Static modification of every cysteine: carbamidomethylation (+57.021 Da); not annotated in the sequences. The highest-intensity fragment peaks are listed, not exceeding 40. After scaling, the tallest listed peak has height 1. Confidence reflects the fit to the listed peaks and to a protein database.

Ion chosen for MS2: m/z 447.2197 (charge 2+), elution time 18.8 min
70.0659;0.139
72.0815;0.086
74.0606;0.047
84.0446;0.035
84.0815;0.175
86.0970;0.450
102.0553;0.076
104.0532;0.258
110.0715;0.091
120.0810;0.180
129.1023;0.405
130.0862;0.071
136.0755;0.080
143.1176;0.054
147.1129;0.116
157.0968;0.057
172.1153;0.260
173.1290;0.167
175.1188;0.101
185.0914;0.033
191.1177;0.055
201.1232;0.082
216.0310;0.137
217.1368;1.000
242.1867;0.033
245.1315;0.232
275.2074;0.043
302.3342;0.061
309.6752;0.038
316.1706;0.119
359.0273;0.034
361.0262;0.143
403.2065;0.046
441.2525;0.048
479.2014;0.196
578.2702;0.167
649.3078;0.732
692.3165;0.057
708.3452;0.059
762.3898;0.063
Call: MIAVSCGR
Probability correct: 0.99
Monoisotopic mass: 892.4259 Da
Precursor error: -1.2 ppm
Matched intensity: 55%
Cleavages seen: 5 of 7
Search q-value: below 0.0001
Measured neutral mass: 892.425 Da
Residues the ladder does not order: S5-G7
Peak annotations:
m/z 72.0815: imm. V
m/z 86.0970: imm. L/I
m/z 104.0532: imm. M
m/z 175.1188: y1+
m/z 217.1368: a2+
m/z 245.1315: b2+
m/z 316.1706: b3+
m/z 479.2014: y4+
m/z 578.2702: y5+
m/z 649.3078: y6+
m/z 762.3898: y7+

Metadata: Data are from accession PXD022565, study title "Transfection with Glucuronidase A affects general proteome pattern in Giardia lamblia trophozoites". The biological source of the sample is Giardia duodenalis assemblage B. Recorded for this sample: strain: WBC6; material: trophozoites; genotype: wild type (untransfected); medium: modified TYI-S-33. The protease used was trypsin. Run on Q Exactive HF, fragmented with HCD.